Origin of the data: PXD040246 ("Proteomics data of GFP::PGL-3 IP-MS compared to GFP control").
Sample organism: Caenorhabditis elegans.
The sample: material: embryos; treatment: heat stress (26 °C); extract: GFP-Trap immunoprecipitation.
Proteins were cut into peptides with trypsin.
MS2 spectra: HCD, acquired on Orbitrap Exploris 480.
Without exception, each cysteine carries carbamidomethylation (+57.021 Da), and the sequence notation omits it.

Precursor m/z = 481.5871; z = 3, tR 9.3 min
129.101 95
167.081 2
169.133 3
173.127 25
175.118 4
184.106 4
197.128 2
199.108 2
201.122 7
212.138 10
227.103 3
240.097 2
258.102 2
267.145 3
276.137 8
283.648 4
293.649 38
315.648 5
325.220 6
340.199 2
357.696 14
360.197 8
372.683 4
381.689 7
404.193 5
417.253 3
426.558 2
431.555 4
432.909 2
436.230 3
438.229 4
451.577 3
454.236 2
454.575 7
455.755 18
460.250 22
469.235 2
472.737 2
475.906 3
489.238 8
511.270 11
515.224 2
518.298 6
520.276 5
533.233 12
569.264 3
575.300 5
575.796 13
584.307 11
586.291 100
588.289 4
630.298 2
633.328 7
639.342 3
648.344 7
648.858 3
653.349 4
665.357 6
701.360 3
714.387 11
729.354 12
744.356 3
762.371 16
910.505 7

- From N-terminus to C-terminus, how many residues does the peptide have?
  The peptide has 12 residues.

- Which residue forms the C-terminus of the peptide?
  Residue: arginine (R).

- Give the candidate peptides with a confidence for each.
  #1 M(ox)KQEPVKPEQGR (confidence 0.99)

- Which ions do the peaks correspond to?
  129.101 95 ?
167.081 2 ?
169.133 3 internal PV-CO
173.127 25 ?
175.118 4 y1+
184.106 4 ?
197.128 2 internal PV
199.108 2 internal EP-CO
201.122 7 ?
212.138 10 b2-CH4SO+
227.103 3 internal EP
240.097 2 ?
258.102 2 ?
267.145 3 ?
276.137 8 b2+
283.648 4 ?
293.649 38 y5++
315.648 5 b5++
325.220 6 internal PVK
340.199 2 b3-CH4SO+
357.696 14 y6++
360.197 8 y3+
372.683 4 ?
381.689 7 ?
404.193 5 b3+
417.253 3 ?
426.558 2 ?
431.555 4 ?
432.909 2 ?
436.230 3 ?
438.229 4 ?
451.577 3 ?
454.236 2 ?
454.575 7 ?
455.755 18 y8++
460.250 22 precursor-CH4SO+++
469.235 2 b4-CH4SO+
472.737 2 ?
475.906 3 precursor-NH3+++
489.238 8 y4+
511.270 11 y9-H2O++
515.224 2 b4-H2O+
518.298 6 ?
520.276 5 y9++
533.233 12 b4+
569.264 3 y5-NH3+
575.300 5 y10-H2O++
575.796 13 y10-NH3++
584.307 11 y10++
586.291 100 y5+
588.289 4 ?
630.298 2 ?
633.328 7 ?
639.342 3 y11-H2O++
648.344 7 ?
648.858 3 ?
653.349 4 ?
665.357 6 b6-CH4SO+
701.360 3 a6+
714.387 11 y6+
729.354 12 b6+
744.356 3 ?
762.371 16 ?
910.505 7 y8+